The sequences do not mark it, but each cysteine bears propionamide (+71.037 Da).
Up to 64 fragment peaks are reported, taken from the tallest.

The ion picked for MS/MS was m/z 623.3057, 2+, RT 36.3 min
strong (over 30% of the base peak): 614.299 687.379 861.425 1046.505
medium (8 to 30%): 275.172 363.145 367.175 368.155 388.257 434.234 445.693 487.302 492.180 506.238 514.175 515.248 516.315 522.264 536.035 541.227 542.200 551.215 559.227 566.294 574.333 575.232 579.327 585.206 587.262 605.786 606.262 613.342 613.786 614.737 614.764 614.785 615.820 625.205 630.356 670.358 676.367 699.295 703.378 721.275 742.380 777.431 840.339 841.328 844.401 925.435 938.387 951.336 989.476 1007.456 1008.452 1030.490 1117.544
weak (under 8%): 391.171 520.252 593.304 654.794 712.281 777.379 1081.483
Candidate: QAGQCGNQIGAK 0.99
Mods: only the fixed ones
Calculated mass: 1244.5932 Da
Error: +3.0 ppm
Bonds covered: 9 of 11
Precursor neutral mass: 1244.597 Da
Order not shown by the fragments: G10-K12
Peak annotations:
- y3, 275.172
- y4, 388.257
- y5, 516.315
- y6, 630.356
- y7, 687.379
- y8, 861.425
- y9, 989.476
- y10, 1046.505
- y11, 1117.544
- b5, 559.227
- y7-NH3, 670.358
- y8-NH3, 844.401
- y10-NH3^2, 515.248
- b4-H2O, 367.175
- b4-NH3, 368.155
- b5-NH3, 542.200
- b7-H2O, 712.281
- b8-H2O, 840.339
- b8-NH3, 841.328
- b11-H2O, 1081.483
- parent-H2O^2, 614.299
- parent-NH3^2, 614.785

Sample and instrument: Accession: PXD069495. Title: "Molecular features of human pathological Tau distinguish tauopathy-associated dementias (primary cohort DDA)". The sample derives from Homo sapiens. Sample details: material: cerebral cortex; clinical group: chronic traumatic encephalopathy; extract: sarkosyl-insoluble fraction. For digestion, trypsin was used. The data come from timsTOF Pro.